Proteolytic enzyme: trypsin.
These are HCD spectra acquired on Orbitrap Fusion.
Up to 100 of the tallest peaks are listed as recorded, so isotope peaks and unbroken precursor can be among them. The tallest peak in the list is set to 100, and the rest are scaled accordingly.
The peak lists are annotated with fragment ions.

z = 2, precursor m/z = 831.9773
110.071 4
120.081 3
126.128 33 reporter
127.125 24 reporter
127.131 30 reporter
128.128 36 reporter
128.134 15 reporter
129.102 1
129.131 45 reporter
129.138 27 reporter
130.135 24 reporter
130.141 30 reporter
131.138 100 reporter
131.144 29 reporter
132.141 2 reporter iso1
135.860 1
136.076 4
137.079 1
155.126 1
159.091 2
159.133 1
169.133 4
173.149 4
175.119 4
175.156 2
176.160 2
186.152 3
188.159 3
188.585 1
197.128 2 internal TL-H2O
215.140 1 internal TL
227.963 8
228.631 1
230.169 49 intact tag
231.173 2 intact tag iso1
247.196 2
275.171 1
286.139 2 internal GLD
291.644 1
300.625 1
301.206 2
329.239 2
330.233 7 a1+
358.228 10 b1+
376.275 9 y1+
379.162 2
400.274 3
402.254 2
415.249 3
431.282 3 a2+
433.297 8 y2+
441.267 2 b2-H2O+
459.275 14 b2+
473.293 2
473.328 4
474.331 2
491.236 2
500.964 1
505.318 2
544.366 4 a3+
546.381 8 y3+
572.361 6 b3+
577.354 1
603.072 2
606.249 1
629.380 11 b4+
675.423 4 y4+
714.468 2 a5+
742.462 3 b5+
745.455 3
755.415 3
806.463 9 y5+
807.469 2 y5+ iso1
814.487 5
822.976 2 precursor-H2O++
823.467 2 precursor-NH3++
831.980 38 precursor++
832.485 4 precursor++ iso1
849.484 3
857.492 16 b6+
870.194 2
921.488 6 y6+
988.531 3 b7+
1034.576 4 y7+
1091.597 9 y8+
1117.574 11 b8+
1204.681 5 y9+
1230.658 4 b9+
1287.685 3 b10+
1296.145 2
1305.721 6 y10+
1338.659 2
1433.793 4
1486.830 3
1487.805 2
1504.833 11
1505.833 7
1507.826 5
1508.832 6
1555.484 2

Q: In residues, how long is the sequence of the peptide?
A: Residues: 11.

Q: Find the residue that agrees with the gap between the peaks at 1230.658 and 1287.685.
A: Delta = 57.027; match: glycine (G) (residue mass 57.021).

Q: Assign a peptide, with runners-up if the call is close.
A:
1. [TMT6plex]-QTLGLDMELGK[TMT6plex] | 99%